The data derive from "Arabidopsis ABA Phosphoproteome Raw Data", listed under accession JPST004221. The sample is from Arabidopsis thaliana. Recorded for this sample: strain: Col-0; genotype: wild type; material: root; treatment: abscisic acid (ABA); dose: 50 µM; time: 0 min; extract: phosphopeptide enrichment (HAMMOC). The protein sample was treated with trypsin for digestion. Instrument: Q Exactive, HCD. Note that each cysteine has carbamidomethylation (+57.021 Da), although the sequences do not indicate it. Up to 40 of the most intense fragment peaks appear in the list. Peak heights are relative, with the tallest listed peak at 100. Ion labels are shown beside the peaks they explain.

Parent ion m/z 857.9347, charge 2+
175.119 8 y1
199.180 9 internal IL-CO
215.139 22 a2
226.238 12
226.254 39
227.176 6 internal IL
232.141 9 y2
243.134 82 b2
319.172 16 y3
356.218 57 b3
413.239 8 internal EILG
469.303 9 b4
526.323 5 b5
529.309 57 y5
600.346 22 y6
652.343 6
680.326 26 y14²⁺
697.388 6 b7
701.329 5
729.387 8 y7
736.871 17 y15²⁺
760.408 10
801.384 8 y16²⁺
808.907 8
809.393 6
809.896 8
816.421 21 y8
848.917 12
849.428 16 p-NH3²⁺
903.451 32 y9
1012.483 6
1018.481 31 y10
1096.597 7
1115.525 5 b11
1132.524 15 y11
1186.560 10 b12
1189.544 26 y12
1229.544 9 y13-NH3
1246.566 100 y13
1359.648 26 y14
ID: LEILGGNN(+0.98)SSEAPLSGR
Est. probability: 0.99
Runners-up: none found
Theoretical neutral mass: 1713.8533 Da | Precursor error: +0.9 ppm | Explained intensity: 85% | Bond coverage: 15 of 16 | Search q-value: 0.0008 | Residues whose order the peaks leave open: P13-L14